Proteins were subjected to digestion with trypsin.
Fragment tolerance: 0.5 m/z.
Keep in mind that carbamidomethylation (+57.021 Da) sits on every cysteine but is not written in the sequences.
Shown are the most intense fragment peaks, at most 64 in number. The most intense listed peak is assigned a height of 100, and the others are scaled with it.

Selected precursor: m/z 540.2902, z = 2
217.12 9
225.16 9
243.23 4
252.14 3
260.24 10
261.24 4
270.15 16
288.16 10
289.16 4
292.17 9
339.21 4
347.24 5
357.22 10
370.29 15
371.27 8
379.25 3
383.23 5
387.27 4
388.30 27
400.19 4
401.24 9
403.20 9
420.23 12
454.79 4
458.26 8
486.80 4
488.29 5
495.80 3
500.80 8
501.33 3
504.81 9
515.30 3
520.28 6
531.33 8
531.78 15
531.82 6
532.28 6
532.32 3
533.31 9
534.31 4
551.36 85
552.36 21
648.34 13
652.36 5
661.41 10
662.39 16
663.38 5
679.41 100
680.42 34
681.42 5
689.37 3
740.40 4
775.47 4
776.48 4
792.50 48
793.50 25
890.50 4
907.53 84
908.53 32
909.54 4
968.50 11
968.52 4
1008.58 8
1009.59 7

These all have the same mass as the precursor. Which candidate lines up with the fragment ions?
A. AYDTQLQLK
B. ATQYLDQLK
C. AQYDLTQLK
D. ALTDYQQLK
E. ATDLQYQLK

Final answer: E, ATDLQYQLK. Matched ions (b and y): 5 for A, 6 for B, 4 for C, 6 for D and 10 for E.

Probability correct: 99%
Matched peaks: y2-NH3 at 243.23, y2 at 260.24, b3-H2O at 270.15, b3 at 288.16, y3-H2O at 370.29, b4-H2O at 383.23, y3 at 388.30, b4 at 401.24, a5 at 501.33, y8^2 at 504.81, p-H2O^2 at 531.33, y4-H2O at 533.31, y4 at 551.36, y4 iso1 at 552.36, y5-H2O at 661.41, y5-NH3 at 662.39, y5-NH3 iso1 at 663.38, y5 at 679.41, y5 iso1 at 680.42, y6-NH3 at 775.47, y6 at 792.50, y6 iso1 at 793.50, y7-NH3 at 890.50, y7 at 907.53, y7 iso1 at 908.53, y8 at 1008.58